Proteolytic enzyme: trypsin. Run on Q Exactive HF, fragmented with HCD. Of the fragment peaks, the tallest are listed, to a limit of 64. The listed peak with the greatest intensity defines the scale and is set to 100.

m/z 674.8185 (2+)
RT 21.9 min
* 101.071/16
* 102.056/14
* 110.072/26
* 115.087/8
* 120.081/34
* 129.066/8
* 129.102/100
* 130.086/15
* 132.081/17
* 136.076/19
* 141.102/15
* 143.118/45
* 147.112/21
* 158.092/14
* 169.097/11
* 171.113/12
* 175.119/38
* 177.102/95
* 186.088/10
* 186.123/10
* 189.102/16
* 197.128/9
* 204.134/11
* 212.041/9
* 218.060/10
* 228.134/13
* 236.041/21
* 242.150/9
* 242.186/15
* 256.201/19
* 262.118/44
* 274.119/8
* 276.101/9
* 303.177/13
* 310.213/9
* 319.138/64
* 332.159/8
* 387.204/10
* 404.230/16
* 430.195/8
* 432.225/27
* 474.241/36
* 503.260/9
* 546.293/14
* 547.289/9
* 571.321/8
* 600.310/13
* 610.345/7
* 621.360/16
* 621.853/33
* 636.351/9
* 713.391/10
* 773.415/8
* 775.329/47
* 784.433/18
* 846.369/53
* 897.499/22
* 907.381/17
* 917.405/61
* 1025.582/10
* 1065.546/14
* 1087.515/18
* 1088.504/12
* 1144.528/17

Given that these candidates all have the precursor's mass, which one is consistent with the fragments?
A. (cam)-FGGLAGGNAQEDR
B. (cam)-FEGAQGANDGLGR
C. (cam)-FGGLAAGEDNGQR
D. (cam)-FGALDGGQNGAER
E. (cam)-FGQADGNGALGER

Answer: C ((cam)-FGGLAAGEDNGQR). Counting the matched b and y ions gives 9 for A, 2 for B, 12 for C, 6 for D and 5 for E.

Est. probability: 0.85
Peak annotations:
a1+	177.102
b3+	319.138
y9+	917.405
y8+	846.369
y7+	775.329
internal-GL-CO	143.118
b2+	262.118
y1+	175.119
y4+	474.241
F immonium	120.081
b4+	432.225
y11+	1087.515
y12+	1144.528
a4+	404.230
Q immonium	101.071
E immonium	102.056
y1-NH3+	158.092
internal-GGL	228.134
y2+	303.177
internal-GL	171.113
internal-GQ	186.088
internal-GLA	242.150
b5+	503.260
internal-AG	129.066